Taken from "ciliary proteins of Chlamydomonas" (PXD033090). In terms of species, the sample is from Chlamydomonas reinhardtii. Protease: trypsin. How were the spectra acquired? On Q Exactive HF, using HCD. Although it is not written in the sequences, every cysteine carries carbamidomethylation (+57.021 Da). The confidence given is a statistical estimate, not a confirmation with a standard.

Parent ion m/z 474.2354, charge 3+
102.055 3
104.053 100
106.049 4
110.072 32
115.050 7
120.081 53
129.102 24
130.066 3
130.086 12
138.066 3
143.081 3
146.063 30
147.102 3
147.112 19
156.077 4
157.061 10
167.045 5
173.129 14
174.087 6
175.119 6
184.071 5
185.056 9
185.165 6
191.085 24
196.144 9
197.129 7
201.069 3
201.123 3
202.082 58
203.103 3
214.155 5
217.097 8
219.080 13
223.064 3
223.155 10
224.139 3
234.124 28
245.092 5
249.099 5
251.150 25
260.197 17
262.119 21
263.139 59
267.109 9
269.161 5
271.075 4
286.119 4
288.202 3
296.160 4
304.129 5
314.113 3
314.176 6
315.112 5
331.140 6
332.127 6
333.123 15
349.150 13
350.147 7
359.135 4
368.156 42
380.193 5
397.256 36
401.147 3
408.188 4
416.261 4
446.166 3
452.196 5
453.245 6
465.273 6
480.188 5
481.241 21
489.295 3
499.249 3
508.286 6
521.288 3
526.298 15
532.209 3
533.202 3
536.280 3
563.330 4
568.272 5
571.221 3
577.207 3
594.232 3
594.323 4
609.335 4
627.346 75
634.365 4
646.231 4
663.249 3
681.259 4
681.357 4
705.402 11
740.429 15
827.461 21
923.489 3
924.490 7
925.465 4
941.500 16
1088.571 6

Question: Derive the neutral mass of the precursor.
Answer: The m/z less the proton mass (1.00728), all multiplied by 3, is 1419.684 Da.

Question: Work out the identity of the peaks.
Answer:
  102.055 Imm-E
  104.053 Imm-M
  110.072 Imm-H
  120.081 Imm-F
  129.102 y1-H2O
  130.086 y1-NH3
  147.112 y1
  173.129 int SI-CO
  174.087 int SN-CO
  184.071 int SN-H2O
  191.085 a2
  201.069 b2-H2O
  201.123 int SI
  202.082 int SN
  219.080 b2
  223.155 int HL-CO
  234.124 int NF-CO
  249.099 int EH-H2O
  251.150 int HL
  260.197 y2
  262.119 int NF
  267.109 int EH
  314.176 y5++
  315.112 b3-H2O
  331.140 int SNF-H2O
  333.123 b3
  349.150 int SNF
  350.147 int TEH-H2O
  368.156 int TEH
  380.193 int EHL
  397.256 y3
  452.196 a4
  480.188 b4
  481.241 int ITEH
  508.286 y4-H2O
  526.298 y4
  536.280 y9-NH3++
  577.207 b5-NH3
  594.232 b5
  609.335 y5-H2O
  627.346 y5
  663.249 b6-H2O
  681.259 b6
  740.429 y6
  827.461 y7
  923.489 y8-H2O
  941.500 y8
  1088.571 y9

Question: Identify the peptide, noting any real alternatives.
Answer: MSNFNSITEHLK, probability 99%

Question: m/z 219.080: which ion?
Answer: The peak at m/z 219.080 is the ion b2, which here means the first 2 residues (MS), charge 1+.

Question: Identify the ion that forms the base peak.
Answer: Ion: Imm-M. m/z: 104.053. Corresponds to the immonium ion of methionine.

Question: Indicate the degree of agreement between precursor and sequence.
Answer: Calculation gives m/z 474.2345, hence an error of +1.9 ppm.